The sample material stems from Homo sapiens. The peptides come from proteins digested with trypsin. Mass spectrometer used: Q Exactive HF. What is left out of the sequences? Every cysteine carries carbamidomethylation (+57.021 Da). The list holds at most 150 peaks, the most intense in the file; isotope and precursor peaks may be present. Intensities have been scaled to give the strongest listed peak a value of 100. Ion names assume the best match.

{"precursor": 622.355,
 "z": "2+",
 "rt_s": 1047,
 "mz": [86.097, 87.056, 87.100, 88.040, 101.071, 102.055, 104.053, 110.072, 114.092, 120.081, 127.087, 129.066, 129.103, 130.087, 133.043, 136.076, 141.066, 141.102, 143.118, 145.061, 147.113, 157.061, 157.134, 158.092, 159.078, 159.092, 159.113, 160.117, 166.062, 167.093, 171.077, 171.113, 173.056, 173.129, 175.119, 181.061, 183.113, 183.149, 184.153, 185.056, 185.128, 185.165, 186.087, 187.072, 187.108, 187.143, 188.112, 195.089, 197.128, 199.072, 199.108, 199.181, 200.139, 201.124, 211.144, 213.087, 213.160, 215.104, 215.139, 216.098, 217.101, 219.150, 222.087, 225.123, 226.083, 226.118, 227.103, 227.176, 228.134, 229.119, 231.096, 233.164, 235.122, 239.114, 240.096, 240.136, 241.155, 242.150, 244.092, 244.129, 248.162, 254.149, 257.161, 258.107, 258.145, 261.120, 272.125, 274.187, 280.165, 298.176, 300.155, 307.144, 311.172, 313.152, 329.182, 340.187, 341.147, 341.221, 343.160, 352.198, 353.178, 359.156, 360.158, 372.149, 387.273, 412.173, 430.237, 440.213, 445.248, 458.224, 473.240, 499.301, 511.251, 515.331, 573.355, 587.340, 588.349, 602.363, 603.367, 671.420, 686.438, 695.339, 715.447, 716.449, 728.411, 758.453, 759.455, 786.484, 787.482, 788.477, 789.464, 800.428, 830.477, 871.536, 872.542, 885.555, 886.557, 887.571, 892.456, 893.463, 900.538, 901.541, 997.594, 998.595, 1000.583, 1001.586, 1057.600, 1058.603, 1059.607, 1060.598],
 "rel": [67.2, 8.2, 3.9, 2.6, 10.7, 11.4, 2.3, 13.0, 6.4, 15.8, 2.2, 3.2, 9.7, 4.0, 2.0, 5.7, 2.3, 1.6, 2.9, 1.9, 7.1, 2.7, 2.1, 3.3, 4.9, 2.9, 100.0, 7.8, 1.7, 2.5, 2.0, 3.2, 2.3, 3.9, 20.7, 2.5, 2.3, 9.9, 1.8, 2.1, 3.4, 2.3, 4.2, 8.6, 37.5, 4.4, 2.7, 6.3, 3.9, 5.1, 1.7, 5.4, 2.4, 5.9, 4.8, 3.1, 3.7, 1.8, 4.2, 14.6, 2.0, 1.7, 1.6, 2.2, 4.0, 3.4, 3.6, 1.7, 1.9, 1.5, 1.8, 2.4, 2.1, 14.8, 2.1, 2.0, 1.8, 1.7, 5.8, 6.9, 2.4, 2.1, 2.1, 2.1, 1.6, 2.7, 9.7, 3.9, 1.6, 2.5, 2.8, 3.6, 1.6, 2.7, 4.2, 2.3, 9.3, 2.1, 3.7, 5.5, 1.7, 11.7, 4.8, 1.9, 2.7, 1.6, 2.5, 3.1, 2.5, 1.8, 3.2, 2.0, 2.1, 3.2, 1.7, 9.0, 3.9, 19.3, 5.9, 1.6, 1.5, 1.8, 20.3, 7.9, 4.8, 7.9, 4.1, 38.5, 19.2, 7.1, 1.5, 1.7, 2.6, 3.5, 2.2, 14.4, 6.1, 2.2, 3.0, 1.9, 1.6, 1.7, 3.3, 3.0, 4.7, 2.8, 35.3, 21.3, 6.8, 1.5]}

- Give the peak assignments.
  159.113 is a2, 86.097 is immonium L/I, 786.484 is y7, 187.108 is b2, 1057.600 is y10, 1058.603 is y10 isotope, 175.119 is y1, 715.447 is y6, 602.363 is y5, 787.482 is y7 isotope, 216.098 is internal-SQ, 885.555 is y8, 359.156 is b4, 101.071 is immonium Q, 272.125 is internal-VGD, 341.147 is b4-H2O, 716.449 is y6 isotope, 160.117 is a2 isotope, 244.129 is b3, 1059.607 is y10 2nd isotope, 886.557 is y8 isotope, 201.124 is internal-LS, 603.367 is y5 isotope, 360.158 is b4 isotope, 1000.583 is y9, 329.182 is internal-LSQ, 173.129 is internal-LS-CO, 274.187 is y2, 87.100 is immonium L/I isotope, 213.160 is internal-IV, 343.160 is internal-GDVA, 185.128 is internal-AL, 226.118 is b3-H2O, 158.092 is y1-NH3, 171.113 is internal-VA, 515.331 is y4, 440.213 is b5-H2O, 143.118 is internal-VA-CO, 1001.586 is y9 isotope, 387.273 is y3, 188.112 is b2 isotope, 88.040 is immonium D, 185.165 is internal-IV-CO, 173.056 is internal-GD, 183.113 is internal-LS-H2O, 511.251 is b6-H2O, 257.161 is y2-NH3, 157.134 is internal-AL-CO, 341.221 is internal-QIV, 217.101 is internal-SQ isotope, 145.061 is internal-GD-CO, 458.224 is b5, 215.104 is internal-DV, 242.150 is internal-QI, 311.172 is internal-LSQ-H2O

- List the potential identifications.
  SVGDVALSQIVR - confident

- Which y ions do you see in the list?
  y1, y2, y3, y4, y5, y6, y7, y8, y9 and y10.